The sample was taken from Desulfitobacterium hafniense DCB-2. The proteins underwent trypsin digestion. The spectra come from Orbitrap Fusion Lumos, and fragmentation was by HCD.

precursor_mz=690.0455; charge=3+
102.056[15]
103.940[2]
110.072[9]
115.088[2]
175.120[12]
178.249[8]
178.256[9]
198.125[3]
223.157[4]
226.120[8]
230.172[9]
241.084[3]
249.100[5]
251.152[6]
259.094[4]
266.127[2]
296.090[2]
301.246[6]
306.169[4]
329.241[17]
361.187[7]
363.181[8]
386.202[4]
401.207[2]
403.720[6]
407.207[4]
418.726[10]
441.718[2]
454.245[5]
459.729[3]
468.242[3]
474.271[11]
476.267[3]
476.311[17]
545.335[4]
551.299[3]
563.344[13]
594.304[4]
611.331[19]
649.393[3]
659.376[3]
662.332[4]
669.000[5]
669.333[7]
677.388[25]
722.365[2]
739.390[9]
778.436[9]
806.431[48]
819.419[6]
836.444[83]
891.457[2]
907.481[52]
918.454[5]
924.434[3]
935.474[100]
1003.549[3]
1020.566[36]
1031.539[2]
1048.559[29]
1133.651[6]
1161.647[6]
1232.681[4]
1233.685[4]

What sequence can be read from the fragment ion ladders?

Precursor at m/z 690.0455 and 3+, hence neutral mass 2067.115 Da.

In the y series, reading runs from the C-terminus and begins at water plus a proton (19.018):
y1 175.120: +156.102 = R
y? 361.187: +186.067 = a gap that could be W, or A + D, or E + G
y? 474.271: +113.084 = L/I
y? 611.331: +137.060 = H
y? 739.390: +128.059 = Q
y? 836.444: +97.054 = P
y? 907.481: +71.037 = A
y? 1020.566: +113.085 = L/I
y? 1133.651: +113.085 = L/I
Gap between the last y ion and the whole peptide (MH+): 934.47 = a gap (residues unknown)

b fragments, read from the N-terminus, starting with one proton (1.007):
b1 329.241: +328.234 = V with the terminal +229.16
b2 476.311: +147.070 = F
b3 563.344: +87.033 = S
b4 677.388: +114.044 = N
b5 806.431: +129.043 = E
b6 935.474: +129.043 = E
b7 1048.559: +113.085 = L/I
b8 1161.647: +113.088 = L/I
b9 1232.681: +71.034 = A

Reading, N- to C-terminus: [TMT6plex]-VFSNEELLAPQHL<186.067>R (unresolved stretches are given as masses). I and L are not distinguished.

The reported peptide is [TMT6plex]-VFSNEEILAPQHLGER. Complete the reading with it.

- GE: calculated 186.064, observed 186.067
Whole peptide: calculated 2067.095 Da, measured 2067.115.

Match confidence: high
Ion assignments:
175.120	y1 +R
361.187	y3 +GE
474.271	y4 +L
611.331	y5 +H
306.169	y5++
739.390	y6 +Q
836.444	y7 +P
418.726	y7++
907.481	y8 +A
454.245	y8++
1020.566	y9 +L
1133.651	y10 +I
329.241	b1 +[TMT6plex]-V
476.311	b2 +F
563.344	b3 +S
677.388	b4 +N
806.431	b5 +E
935.474	b6 +E
1048.559	b7 +I
1161.647	b8 +L
1232.681	b9 +A
594.304	y5-NH3
722.365	y6-NH3
819.419	y7-NH3
1003.549	y9-NH3
545.335	b3-H2O
659.376	b4-H2O
918.454	b6-NH3
1031.539	b7-NH3
301.246	a1
649.393	a4
778.436	a5
198.125	PQ-CO internal
223.157	HL-CO internal
226.120	PQ internal
241.084	EE-H2O internal
251.152	HL internal
259.094	EE internal
266.127	QH internal
363.181	PQH internal
476.267	PQHL internal
662.332	PQHLGE internal
102.056	imm(E)
110.072	imm(H)
230.172	cleaved tag
1233.685	b9 M+1